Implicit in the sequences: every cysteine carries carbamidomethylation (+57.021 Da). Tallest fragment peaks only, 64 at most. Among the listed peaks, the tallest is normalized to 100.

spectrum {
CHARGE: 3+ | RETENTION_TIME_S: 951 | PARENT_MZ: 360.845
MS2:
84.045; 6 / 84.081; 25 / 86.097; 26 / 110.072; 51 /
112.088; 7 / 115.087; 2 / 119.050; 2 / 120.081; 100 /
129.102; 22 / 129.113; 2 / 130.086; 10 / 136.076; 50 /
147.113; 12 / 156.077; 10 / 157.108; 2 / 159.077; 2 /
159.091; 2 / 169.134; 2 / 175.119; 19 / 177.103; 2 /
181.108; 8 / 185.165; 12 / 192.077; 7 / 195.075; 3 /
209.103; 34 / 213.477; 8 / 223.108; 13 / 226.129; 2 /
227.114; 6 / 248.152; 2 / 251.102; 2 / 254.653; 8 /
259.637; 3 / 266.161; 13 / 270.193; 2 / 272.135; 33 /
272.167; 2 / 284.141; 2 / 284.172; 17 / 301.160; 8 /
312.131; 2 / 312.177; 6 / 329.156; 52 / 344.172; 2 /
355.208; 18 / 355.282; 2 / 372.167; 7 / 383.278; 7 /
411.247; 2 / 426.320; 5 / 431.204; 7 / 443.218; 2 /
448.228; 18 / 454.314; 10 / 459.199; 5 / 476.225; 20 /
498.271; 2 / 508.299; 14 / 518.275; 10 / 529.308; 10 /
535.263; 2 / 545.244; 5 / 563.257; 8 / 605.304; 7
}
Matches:
1) RN(deam)GFSYAHK [near certain]
PTMs: deamidation on N2; Calculated monoisotopic mass: 1079.5148 Da; Bonds covered: 7 of 8; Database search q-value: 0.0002; Protein match: Actin-modulator (DPMN_004108, A0A9D4RVD9); Measured neutral mass: 1079.513 Da; Residues the ladder does not order: R1-N2
Peak assignments: {"120.081": "F immonium", "329.156": "b3", "110.072": "H immonium", "136.076": "Y immonium", "209.103": "internal-AH", "272.135": "b2", "84.081": "K-NH3 immonium", "129.102": "y1-H2O", "476.225": "b4", "355.208": "y3", "448.228": "a4", "284.172": "y2", "266.161": "y2-H2O", "223.108": "internal-SY-CO", "147.113": "y1", "156.077": "b3-H2O++", "130.086": "y1-NH3", "518.275": "y4", "563.257": "b5", "301.160": "a3", "181.108": "internal-AH-CO", "605.304": "y5", "112.088": "R-NH3 immonium", "372.167": "internal-YAH", "459.199": "b4-NH3", "545.244": "b5-H2O", "259.637": "y4++", "535.263": "a5", "312.131": "b3-NH3", "129.113": "a1", "251.102": "internal-SY"}

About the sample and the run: Source organism: Dreissena polymorpha. The protein sample was treated with trypsin for digestion. The spectra were recorded on Q Exactive HF.